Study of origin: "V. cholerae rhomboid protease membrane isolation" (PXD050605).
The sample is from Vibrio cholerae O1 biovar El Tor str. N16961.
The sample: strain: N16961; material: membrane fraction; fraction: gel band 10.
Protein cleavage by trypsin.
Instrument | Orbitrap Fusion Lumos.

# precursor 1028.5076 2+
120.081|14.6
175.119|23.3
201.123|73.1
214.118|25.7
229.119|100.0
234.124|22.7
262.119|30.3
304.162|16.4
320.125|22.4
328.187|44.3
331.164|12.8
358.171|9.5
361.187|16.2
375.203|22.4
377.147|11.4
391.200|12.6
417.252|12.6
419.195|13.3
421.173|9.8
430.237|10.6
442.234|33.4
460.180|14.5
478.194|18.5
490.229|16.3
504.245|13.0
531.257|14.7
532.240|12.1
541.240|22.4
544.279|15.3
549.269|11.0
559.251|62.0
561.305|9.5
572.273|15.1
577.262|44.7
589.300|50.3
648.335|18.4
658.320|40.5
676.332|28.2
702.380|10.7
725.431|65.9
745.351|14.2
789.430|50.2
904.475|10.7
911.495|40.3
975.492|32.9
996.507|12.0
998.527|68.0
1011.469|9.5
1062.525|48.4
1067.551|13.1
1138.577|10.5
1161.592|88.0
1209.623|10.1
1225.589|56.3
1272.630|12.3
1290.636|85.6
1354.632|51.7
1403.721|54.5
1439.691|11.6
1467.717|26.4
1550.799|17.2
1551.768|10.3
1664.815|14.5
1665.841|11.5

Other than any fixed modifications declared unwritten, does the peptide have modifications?
Yes: oxidation on M13.

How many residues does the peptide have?
The peptide has 17 residues.

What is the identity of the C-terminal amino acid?
The residue is arginine (R).

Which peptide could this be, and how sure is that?
DLVNFLEYSGEPM[Oxidation]KLER, probability 99%

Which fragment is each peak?
- 120.081: imm(F)
- 175.119: y1
- 201.123: a2
- 229.119: b2
- 304.162: y2
- 328.187: b3
- 361.187: internal VNF
- 375.203: internal NFL
- 442.234: b4
- 504.245: internal NFLE
- 561.305: a5
- 572.273: b5-NH3
- 589.300: b5
- 702.380: b6
- 725.431: y6-CH4SO
- 789.430: y6
- 911.495: y8-CH4SO
- 975.492: y8
- 996.507: p-CH4SO²⁺
- 998.527: y9-CH4SO
- 1062.525: y9
- 1161.592: y10-CH4SO
- 1225.589: y10
- 1290.636: y11-CH4SO
- 1354.632: y11
- 1403.721: y12-CH4SO
- 1467.717: y12

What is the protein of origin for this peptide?
Ubiquinol--cytochrome c reductase, cytochrome c1 (VC_0575, Q9KUE6), residues 199 to 215.

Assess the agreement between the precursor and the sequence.
Calculated m/z: 1028.5064; error: +1.1 ppm.

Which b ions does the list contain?
b2, b3, b4, b5 and b6.

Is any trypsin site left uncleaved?
Missed cleavages: 1; C-terminal to K14.